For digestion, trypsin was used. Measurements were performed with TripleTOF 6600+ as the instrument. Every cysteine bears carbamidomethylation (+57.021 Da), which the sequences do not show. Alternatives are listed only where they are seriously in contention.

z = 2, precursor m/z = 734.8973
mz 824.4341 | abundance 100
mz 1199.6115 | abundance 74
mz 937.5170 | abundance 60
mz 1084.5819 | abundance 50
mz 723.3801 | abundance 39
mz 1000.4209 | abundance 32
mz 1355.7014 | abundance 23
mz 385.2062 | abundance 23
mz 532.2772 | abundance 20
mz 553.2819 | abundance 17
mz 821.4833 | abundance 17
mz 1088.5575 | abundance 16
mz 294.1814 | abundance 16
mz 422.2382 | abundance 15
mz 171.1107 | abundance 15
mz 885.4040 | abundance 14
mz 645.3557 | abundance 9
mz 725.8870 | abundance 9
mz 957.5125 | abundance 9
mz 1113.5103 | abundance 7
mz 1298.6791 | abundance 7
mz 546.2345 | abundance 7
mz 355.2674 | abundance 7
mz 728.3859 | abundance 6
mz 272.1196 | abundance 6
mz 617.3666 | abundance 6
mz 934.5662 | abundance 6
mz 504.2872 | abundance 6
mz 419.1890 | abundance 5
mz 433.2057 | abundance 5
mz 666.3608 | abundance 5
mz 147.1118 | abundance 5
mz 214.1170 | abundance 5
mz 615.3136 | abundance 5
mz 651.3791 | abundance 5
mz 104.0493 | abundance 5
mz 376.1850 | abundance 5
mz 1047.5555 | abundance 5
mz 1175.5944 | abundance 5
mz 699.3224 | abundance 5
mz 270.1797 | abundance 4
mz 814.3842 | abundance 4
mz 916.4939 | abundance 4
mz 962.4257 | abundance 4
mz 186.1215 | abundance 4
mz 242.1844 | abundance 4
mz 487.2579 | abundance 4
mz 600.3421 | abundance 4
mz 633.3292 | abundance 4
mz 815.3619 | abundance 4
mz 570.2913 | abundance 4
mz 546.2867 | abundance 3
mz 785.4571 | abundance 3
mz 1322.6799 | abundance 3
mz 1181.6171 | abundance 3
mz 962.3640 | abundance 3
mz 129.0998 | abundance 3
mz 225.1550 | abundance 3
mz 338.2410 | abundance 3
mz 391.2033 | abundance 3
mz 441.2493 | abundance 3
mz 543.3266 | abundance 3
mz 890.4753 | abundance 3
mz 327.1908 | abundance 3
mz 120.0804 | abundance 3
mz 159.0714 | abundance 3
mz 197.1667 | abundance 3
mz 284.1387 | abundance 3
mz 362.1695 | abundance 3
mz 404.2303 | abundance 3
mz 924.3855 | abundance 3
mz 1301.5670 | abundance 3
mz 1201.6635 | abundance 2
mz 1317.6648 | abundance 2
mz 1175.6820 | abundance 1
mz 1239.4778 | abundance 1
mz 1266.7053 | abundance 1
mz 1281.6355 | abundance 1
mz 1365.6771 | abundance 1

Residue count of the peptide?
13 residues long.

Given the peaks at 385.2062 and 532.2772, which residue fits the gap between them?
A gap of 147.0710 fits phenylalanine (F), residue mass 147.0684.

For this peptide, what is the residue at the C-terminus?
The residue is lysine (K).

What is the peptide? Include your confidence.
IGVDFLTGLMQFK (99%)

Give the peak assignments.
147.1118 y1, 294.1814 y2, 422.2382 y3, 553.2819 y4, 666.3608 y5, 723.3801 y6, 824.4341 y7, 937.5170 y8, 1084.5819 y9, 1199.6115 y10, 1298.6791 y11, 1355.7014 y12, 171.1107 b2, 270.1797 b3, 385.2062 b4, 532.2772 b5, 645.3557 b6, 1047.5555 b10, 1175.5944 b11, 1322.6799 b12, 404.2303 y3-H2O, 1181.6171 y10-H2O, 1281.6355 y11-NH3, 728.3859 b7-H2O, 242.1844 a3, 617.3666 a6, 725.8870 prec-H2O++, 362.1695 int. VDF, 376.1850 int. DFL, 419.1890 int. GVDF, 120.0804 imm(F)
Apparently also in the isolation window: KLLPWFDGMLDADEEFFK (3+), giving 355.2674 b3, 441.2493 y3, 570.2913 y4, 957.5125 b8, 1000.4209 y8, 1088.5575 b9, 1113.5103 y9, 1301.5670 y11